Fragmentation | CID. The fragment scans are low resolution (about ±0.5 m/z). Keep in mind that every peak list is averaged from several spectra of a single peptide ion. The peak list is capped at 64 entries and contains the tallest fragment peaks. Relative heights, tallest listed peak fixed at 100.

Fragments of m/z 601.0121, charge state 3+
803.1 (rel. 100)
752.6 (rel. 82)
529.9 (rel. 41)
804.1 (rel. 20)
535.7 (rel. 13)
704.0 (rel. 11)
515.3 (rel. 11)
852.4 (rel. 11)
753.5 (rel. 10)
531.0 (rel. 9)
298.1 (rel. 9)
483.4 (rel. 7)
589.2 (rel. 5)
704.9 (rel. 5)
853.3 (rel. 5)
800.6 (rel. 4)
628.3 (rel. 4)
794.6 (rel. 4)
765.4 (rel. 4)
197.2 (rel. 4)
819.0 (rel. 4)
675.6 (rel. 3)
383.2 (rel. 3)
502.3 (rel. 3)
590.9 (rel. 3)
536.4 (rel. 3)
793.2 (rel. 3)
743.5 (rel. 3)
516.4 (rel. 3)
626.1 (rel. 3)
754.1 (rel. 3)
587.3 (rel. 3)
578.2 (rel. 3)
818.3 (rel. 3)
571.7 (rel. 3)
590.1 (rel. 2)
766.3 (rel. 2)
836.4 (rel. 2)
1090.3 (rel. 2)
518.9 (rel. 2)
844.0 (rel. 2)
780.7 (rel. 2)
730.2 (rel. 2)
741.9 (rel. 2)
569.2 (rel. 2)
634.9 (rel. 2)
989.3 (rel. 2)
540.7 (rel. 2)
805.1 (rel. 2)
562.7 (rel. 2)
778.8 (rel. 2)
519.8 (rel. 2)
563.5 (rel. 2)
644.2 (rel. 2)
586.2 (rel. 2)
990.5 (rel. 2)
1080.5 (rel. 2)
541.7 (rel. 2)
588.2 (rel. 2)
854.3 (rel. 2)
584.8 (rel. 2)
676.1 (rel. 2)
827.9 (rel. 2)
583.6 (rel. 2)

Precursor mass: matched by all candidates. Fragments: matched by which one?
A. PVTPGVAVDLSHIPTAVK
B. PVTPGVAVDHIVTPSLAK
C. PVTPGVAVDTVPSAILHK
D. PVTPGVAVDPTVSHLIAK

Choose A, PVTPGVAVDLSHIPTAVK. Tally of matched b and y ions: 21 for A, 16 for B, 16 for C and 14 for D.

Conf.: near certain
What each peak is:
y(16)++ 803.1
y(15)++ 752.6
y(16)+++ 535.7
y(14)++ 704.0
y(5) 515.3
y(8) 852.4
b(3) 298.1
y(9)++ 483.4
y(8) 13C 853.3
y(6) 628.3
y(7) 765.4
b(2) 197.2
y(7)++ 383.2
y(5) 13C 516.4
b(12)++ 587.3
y(7) 13C 766.3
b(9) 836.4
b(11)++ 518.9
y(10)++ 540.7
y(10) 1080.5